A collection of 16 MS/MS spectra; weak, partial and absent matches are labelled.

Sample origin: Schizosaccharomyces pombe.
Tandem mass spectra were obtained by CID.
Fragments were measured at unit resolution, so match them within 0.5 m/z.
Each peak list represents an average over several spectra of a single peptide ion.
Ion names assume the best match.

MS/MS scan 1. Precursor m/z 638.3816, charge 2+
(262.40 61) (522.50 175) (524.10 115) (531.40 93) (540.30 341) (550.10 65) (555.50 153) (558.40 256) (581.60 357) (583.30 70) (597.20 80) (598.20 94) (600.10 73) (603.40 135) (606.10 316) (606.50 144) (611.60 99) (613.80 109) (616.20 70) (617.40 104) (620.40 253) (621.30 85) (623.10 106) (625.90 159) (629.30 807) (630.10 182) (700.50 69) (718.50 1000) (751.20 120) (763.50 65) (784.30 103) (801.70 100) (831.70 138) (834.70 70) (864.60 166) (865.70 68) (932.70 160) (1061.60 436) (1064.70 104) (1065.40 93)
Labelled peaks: 555.50 = y5, 718.50 = y6 +Y, 831.70 = y7 +I, 932.70 = y8 +T, 1061.60 = y9 +E, 531.40 = y9^2+, 558.40 = b5, 700.50 = y6-H2O, 522.50 = y9-H2O^2+, 540.30 = b5-H2O, 629.30 = precursor-H2O^2+
Candidate sequences:
  TIETIYPVVLK	high

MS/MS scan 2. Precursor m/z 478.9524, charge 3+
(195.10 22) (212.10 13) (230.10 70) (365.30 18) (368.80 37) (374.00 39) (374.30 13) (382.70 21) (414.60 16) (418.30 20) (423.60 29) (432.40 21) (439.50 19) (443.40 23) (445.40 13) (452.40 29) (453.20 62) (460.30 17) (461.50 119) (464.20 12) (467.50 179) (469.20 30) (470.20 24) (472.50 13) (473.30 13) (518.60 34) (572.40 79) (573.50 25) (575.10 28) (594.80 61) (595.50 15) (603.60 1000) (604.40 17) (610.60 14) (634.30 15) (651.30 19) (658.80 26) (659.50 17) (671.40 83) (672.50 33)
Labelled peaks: 572.40 = y5, 671.40 = y6 +V, 461.50 = y8^2+ +HL, 575.10 = y10^2+ +IN, 603.60 = y11^2+ +G, 230.10 = b2 +TQ, 382.70 = b7^2+, 432.40 = b8^2+ +V, 573.50 = y5 M+1, 672.50 = y6 M+1
Candidate sequences:
  TQGINHLVVVINK	high

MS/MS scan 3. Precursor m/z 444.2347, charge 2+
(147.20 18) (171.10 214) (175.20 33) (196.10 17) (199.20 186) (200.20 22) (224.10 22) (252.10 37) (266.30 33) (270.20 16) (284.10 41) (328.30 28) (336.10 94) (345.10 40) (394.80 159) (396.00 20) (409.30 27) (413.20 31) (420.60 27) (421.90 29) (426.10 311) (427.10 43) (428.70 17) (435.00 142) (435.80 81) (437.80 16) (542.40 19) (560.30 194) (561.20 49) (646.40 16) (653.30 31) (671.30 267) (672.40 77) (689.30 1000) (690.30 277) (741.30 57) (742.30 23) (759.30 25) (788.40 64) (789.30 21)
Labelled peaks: 147.20 = y1 +K, 284.10 = y2 +H, 413.20 = y3 +E, 560.30 = y4 +F, 689.30 = y5 +E, 345.10 = y5^2+, 788.40 = y6 +V, 394.80 = y6^2+, 199.20 = b2 +VV, 328.30 = b3 +E, 741.30 = b6 +FEH, 671.30 = y5-H2O, 336.10 = y5-H2O^2+, 171.10 = a2, 435.00 = precursor-H2O^2+, 561.20 = y4 M+1, 672.40 = y5-H2O M+1, 690.30 = y5 M+1, 742.30 = b6 M+1, 789.30 = y6 M+1
Candidate sequences:
  VVEFEHK	high

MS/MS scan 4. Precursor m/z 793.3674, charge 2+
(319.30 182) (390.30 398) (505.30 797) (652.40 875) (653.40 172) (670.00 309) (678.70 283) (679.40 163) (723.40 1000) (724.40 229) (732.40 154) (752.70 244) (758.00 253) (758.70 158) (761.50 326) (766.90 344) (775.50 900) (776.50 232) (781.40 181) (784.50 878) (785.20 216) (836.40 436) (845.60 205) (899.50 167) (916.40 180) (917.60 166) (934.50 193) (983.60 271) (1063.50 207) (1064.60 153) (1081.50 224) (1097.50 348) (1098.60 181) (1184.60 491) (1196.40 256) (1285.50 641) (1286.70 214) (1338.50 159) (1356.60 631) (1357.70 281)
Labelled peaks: 319.30 = y3 +SGR, 390.30 = y4 +A, 505.30 = y5 +D, 652.40 = y6 +F, 723.40 = y7 +A, 836.40 = y8 +I, 983.60 = y9 +M[Oxidation], 1097.50 = y10 +N, 1184.60 = y11 +S, 1285.50 = y12 +T, 1356.60 = y13 +A, 678.70 = y13^2+, 934.50 = b9, 1081.50 = b10 +F, 1196.40 = b11 +D, 732.40 = b7-H2O, 845.60 = b8-H2O, 916.40 = b9-H2O, 1063.50 = b10-H2O, 784.50 = precursor-H2O^2+, 785.20 = precursor-NH3^2+, 653.40 = y6 M+1, 724.40 = y7 M+1, 1064.60 = b10-H2O M+1, 1098.60 = y10 M+1, 1286.70 = y12 M+1, 1357.70 = y13 M+1
Candidate sequences:
  TQATSNM[Oxidation]IAFDASGR	high

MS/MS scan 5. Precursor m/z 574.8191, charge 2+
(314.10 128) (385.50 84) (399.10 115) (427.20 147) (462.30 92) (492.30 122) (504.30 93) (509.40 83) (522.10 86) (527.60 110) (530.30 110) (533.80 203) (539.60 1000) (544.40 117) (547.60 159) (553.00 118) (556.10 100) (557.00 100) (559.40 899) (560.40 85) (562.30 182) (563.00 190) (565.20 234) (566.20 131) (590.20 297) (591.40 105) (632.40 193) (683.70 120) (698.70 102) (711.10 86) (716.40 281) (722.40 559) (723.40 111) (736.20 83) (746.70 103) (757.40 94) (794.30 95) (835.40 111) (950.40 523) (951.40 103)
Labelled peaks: 462.30 = y4, 559.40 = y5 +P, 722.40 = y6 +Y, 835.40 = y7 +L, 950.40 = y8 +D, 314.10 = b3 +VVD, 427.20 = b4 +L, 590.20 = b5 +Y, 562.30 = a5, 560.40 = y5 M+1, 723.40 = y6 M+1, 951.40 = y8 M+1
Candidate sequences:
  VVDLYPSSLR	high

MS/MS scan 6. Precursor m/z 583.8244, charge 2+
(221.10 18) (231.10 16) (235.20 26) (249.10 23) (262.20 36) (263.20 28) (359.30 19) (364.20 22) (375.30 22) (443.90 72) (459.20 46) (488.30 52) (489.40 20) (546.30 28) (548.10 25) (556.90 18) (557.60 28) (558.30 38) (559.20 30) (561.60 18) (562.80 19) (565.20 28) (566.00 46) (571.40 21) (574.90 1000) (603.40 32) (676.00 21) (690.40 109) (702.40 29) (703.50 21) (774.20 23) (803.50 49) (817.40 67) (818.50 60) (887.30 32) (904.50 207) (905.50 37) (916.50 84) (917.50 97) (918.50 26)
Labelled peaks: 262.20 = y2 +SR, 375.30 = y3 +L, 488.30 = y4 +I, 603.40 = y5 +D, 690.40 = y6 +S, 803.50 = y7 +I, 904.50 = y8 +T, 263.20 = b2 +VY, 364.20 = b3 +T, 905.50 = b8, 459.20 = b4-H2O, 546.30 = b5-H2O, 235.20 = a2, 574.90 = precursor-H2O^2+, 489.40 = y4 M+1
Candidate sequences:
  VYTISDILSR	high

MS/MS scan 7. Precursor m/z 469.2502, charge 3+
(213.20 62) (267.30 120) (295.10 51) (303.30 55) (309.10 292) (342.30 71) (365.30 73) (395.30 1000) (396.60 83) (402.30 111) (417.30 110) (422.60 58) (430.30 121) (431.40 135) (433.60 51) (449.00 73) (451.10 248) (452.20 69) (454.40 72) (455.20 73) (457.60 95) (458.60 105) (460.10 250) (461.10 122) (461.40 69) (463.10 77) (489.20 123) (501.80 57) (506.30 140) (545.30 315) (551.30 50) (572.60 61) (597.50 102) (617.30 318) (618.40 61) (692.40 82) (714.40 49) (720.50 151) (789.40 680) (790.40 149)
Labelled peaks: 430.30 = y4, 545.30 = y5 +D, 692.40 = y6 +F, 789.40 = y7 +P, 395.30 = y7^2+, 597.50 = y10^2+ +EFQ, 213.20 = b2 +VI, 342.30 = b3 +E, 617.30 = b5 +FQ, 714.40 = b6 +P, 431.40 = b7^2+ +F, 489.20 = b4 or b8^2+, 618.40 = b5 M+1, 790.40 = y7 M+1
Candidate sequences:
  VIEFQPFDPVSK	high

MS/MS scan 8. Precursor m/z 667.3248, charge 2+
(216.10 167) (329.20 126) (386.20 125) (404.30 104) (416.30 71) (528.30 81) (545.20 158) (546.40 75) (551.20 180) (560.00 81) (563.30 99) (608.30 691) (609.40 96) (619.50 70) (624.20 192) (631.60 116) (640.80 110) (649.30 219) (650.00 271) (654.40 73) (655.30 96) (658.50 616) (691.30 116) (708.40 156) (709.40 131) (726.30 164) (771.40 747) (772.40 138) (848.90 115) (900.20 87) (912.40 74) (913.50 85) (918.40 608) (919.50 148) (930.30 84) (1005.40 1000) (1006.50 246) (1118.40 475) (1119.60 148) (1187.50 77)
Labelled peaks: 404.30 = y3 +EQK, 551.20 = y4 +F, 608.30 = y5 +G, 771.40 = y6 +Y, 918.40 = y7 +F, 1005.40 = y8 +S, 1118.40 = y9 +L, 560.00 = y9^2+, 216.10 = b2 +TN, 329.20 = b3 +L, 416.30 = b4 +S, 563.30 = b5 +F, 726.30 = b6 +Y, 930.30 = b8 +GF, 1187.50 = b10 +EQ, 545.20 = b5-H2O, 708.40 = b6-H2O, 912.40 = b8-H2O, 386.20 = y3-H2O or y6^2+, 658.50 = precursor-H2O^2+, 609.40 = y5 M+1, 772.40 = y6 M+1, 919.50 = y7 M+1, 1006.50 = y8 M+1, 1119.60 = y9 M+1
Candidate sequences:
  TNLSFYGFEQK	high

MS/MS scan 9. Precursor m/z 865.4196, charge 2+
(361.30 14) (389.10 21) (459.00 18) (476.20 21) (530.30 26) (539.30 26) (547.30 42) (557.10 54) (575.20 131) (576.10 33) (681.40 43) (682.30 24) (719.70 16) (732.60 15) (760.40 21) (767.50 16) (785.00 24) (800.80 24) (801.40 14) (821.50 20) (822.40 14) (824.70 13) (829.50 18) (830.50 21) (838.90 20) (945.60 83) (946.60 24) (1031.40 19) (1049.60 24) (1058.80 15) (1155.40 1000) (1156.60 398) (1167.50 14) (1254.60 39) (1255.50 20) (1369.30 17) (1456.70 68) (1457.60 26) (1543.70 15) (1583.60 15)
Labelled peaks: 389.10 = y3 +EIK, 681.40 = y5 +YE, 945.60 = y7 +TY, 1155.40 = y9 +PI, 1254.60 = y10 +V, 1456.70 = y12 +SD, 476.20 = b4, 575.20 = b5 +V, 1049.60 = b9, 557.10 = b5-H2O, 547.30 = a5, 576.10 = b5 M+1, 682.30 = y5 M+1, 946.60 = y7 M+1, 1156.60 = y9 M+1, 1255.50 = y10 M+1, 1457.60 = y12 M+1
Candidate sequences:
  WSSDVPITYYEEIK	high

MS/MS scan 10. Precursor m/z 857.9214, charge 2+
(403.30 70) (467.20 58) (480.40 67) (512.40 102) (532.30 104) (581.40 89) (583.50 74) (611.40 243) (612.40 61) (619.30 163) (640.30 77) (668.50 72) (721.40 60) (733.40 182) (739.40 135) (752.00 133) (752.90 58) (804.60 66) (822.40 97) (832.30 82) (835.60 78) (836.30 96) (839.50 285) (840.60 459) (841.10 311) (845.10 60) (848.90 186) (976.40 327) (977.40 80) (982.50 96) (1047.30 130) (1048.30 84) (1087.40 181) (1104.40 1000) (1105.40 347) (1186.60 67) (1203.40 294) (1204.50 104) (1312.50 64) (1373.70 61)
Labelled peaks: 403.30 = y3 +NNR, 532.30 = y4 +E, 619.30 = y5 +S, 733.40 = y6 +N, 976.40 = y8 +NE, 1047.30 = y9 +A, 1104.40 = y10 +G, 1203.40 = y11 +V, 1373.70 = y13 +GL, 752.00 = y14^2+ +E, 512.40 = b5, 611.40 = b6 +V, 668.50 = b7 +G, 739.40 = b8 +A, 982.50 = b10 +NE, 1312.50 = b13 +NSE, 1087.40 = y10-NH3, 1186.60 = y11-NH3, 721.40 = b8-H2O, 835.60 = b9-H2O, 836.30 = b9-NH3, 583.50 = a6, 640.30 = a7, 848.90 = precursor-H2O^2+, 612.40 = b6 M+1, 977.40 = y8 M+1, 1048.30 = y9 M+1, 1105.40 = y10 M+1, 1204.50 = y11 M+1
Candidate sequences:
  VLEGLVGANENSENNR	high

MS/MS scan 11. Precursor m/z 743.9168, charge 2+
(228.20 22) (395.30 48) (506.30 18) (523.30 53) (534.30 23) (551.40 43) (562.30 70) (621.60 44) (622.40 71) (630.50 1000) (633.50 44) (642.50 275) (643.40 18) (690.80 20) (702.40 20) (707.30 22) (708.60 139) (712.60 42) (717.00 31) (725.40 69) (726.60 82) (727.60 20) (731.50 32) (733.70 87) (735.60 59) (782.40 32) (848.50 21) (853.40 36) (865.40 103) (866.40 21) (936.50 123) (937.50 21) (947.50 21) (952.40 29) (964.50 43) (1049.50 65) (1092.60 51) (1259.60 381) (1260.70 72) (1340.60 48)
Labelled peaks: 395.30 = y3 +TFK, 523.30 = y4 +Q, 865.40 = y7 +NEV, 936.50 = y8 +A, 1049.50 = y9 +L, 1259.60 = y11 +PL, 630.50 = y11^2+, 228.20 = b2 +VQ, 551.40 = b5 +PLL, 964.50 = b9, 1092.60 = b10 +Q, 1340.60 = b12 +TF, 506.30 = y4-NH3, 534.30 = b5-NH3, 947.50 = b9-NH3, 866.40 = y7 M+1, 937.50 = y8 M+1, 1260.70 = y11 M+1
Candidate sequences:
  VQPLLANEVQTFK	high

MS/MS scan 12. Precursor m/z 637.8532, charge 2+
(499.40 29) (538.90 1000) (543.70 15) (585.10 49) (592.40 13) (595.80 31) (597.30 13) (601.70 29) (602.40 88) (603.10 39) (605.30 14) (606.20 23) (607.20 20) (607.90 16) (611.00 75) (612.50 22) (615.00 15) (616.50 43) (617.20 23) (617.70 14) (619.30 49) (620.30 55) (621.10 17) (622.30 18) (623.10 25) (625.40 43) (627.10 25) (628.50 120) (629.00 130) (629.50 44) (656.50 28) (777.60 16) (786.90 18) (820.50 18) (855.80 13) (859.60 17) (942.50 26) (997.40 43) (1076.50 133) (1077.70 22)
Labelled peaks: 1076.50 = y10, 538.90 = y10^2+, 942.50 = b9, 499.40 = y5-H2O, 612.50 = y6-H2O, 629.00 = precursor-H2O^2+, 1077.70 = y10 M+1
Candidate sequences:
  VVPGEYLAIDAK	low

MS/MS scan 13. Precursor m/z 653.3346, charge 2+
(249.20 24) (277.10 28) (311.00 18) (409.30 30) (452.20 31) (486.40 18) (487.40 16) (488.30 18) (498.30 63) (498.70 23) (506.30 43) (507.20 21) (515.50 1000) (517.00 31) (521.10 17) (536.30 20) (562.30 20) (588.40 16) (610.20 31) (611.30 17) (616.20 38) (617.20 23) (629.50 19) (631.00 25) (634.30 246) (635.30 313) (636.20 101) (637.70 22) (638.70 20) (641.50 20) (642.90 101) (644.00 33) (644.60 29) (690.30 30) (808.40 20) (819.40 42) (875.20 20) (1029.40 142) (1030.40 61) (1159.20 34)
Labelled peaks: 562.30 = y4, 690.30 = y5 +Q, 819.40 = y6 +E, 1029.40 = y8 +PL, 515.50 = y8^2+, 277.10 = b2 +YI, 616.20 = b5 +PLE, 506.30 = y8-H2O^2+, 249.20 = a2, 1030.40 = y8 M+1
Candidate sequences:
  YIPLEQMQQR	high

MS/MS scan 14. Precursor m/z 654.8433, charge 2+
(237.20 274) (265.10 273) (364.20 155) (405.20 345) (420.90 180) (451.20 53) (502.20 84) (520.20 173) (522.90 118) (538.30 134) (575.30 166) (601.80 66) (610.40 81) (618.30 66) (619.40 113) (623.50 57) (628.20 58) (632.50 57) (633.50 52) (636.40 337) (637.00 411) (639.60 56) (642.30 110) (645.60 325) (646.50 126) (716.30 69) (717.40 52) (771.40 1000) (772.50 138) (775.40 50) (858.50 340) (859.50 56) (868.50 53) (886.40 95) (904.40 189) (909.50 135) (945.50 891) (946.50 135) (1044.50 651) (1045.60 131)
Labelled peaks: 405.20 = y3 +TER, 575.30 = y5 +GI, 771.40 = y7 +PV, 858.50 = y8 +S, 945.50 = y9 +S, 1044.50 = y10 +V, 522.90 = y10^2+, 265.10 = b2 +TY, 364.20 = b3 +V, 451.20 = b4 +S, 538.30 = b5 +S, 904.40 = b9, 420.90 = y8-H2O^2+, 520.20 = b5-H2O, 618.30 = b6-NH3, 716.30 = b7-H2O, 886.40 = b9-H2O, 237.20 = a2, 645.60 = precursor-H2O^2+, 772.50 = y7 M+1, 859.50 = y8 M+1, 946.50 = y9 M+1, 1045.60 = y10 M+1
Candidate sequences:
  TYVSSPVGITER	high

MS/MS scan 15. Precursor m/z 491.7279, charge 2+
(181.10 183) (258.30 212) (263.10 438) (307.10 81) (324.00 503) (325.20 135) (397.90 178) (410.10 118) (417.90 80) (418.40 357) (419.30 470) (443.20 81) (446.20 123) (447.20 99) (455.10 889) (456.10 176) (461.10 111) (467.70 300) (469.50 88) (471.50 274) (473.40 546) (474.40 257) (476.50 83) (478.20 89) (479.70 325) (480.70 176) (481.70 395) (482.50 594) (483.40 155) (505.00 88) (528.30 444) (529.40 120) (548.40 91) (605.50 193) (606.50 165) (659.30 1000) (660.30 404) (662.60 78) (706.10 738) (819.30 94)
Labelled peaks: 528.30 = y5, 659.30 = y6 +M, 819.30 = y7 +C[Carbamidomethyl], 410.10 = y7^2+, 324.00 = b2 +YC[Carbamidomethyl], 455.10 = b3 +M, 482.50 = precursor-H2O^2+, 456.10 = b3 M+1, 529.40 = y5 M+1, 660.30 = y6 M+1
Candidate sequences:
  YC[Carbamidomethyl]MPNGLK	fairly high

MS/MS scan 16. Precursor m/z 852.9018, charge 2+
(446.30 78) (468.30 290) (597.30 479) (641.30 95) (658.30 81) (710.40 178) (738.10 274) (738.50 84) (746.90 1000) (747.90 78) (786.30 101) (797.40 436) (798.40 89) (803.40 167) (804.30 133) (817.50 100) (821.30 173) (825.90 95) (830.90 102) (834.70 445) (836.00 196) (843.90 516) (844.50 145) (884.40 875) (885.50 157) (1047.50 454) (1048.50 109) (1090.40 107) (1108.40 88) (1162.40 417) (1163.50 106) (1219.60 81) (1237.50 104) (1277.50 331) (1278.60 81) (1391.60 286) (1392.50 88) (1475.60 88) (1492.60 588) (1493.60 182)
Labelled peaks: 468.30 = y4, 597.30 = y5 +E, 710.40 = y6 +I, 797.40 = y7 +S, 884.40 = y8 +S, 1047.50 = y9 +Y, 1162.40 = y10 +D, 1277.50 = y11 +D, 1391.60 = y12 +N, 1492.60 = y13 +T, 746.90 = y13^2+, 658.30 = b6, 821.30 = b7 +Y, 1108.40 = b10 +SSI, 1237.50 = b11 +E, 1475.60 = y13-NH3, 641.30 = b6-NH3, 1090.40 = b10-H2O, 1219.60 = b11-H2O, 803.40 = y14^2+ or b7-H2O, 843.90 = precursor-H2O^2+, 798.40 = y7 M+1, 885.50 = y8 M+1, 1048.50 = y9 M+1, 1163.50 = y10 M+1, 1278.60 = y11 M+1, 1392.50 = y12 M+1, 1493.60 = y13 M+1
Candidate sequences:
  VITNDDYSSIESYAK	high